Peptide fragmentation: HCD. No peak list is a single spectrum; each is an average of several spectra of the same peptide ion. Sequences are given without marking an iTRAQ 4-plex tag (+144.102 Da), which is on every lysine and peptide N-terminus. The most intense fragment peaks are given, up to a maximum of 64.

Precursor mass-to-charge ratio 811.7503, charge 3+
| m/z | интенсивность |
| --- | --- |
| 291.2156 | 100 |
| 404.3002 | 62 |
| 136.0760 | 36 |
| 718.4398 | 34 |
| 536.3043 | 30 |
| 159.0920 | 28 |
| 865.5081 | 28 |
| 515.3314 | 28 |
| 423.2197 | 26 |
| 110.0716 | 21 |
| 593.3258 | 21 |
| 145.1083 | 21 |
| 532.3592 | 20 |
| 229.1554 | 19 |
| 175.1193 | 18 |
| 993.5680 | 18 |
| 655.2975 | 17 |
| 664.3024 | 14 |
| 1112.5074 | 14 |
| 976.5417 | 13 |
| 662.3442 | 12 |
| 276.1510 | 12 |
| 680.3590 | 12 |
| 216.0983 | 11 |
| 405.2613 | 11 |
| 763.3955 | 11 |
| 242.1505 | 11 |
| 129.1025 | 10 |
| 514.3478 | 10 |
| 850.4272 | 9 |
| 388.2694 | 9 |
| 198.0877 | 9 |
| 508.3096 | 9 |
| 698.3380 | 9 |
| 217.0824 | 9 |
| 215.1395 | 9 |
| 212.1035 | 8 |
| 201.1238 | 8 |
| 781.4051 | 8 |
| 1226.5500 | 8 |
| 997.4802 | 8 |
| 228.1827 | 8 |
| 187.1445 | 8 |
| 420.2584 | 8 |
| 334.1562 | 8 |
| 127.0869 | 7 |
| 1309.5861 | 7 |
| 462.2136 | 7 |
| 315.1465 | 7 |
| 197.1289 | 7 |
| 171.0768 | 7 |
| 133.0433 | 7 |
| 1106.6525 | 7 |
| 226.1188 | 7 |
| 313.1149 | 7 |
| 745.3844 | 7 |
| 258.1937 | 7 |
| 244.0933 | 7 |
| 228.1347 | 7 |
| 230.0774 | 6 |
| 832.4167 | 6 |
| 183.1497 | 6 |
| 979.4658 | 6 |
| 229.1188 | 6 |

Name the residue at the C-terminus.
K = lysine.

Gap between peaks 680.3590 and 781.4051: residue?
Measured gap 101.0461 versus residue mass 101.0477: a match to threonine (T).

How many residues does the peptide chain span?
Peptide length = 18 residues.

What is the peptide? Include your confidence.
* MFIGSTSEDNTLQFWQLK, secure

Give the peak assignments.
145.1083 (whole tag); 159.0920 (W immonium); 187.1445 (internal-TL-CO); 197.1289 (internal-TL-H2O); 198.0877 (internal-NT-H2O); 215.1395 (internal-TL); 216.0983 (internal-NT); 217.0824 (internal-SE); 230.0774 (internal-DN); 242.1505 (internal-LQ); 276.1510 (b1); 291.2156 (y1); 315.1465 (internal-WQ); 334.1562 (internal-FW); 404.3002 (y2); 423.2197 (b2); 462.2136 (internal-QFW); 508.3096 (a3); 514.3478 (y3-H2O); 515.3314 (y3-NH3); 532.3592 (y3); 536.3043 (b3); 593.3258 (b4); 662.3442 (b5-H2O); 680.3590 (b5); 718.4398 (y4); 763.3955 (b6-H2O); 781.4051 (b6); 850.4272 (b7-H2O); 865.5081 (y5); 976.5417 (y6-NH3); 979.4658 (b8-H2O); 993.5680 (y6); 997.4802 (b8); 1106.6525 (y7); 1112.5074 (b9); 1226.5500 (b10); 1309.5861 (b11-H2O)

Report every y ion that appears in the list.
y1, y2, y3, y4, y5, y6 and y7.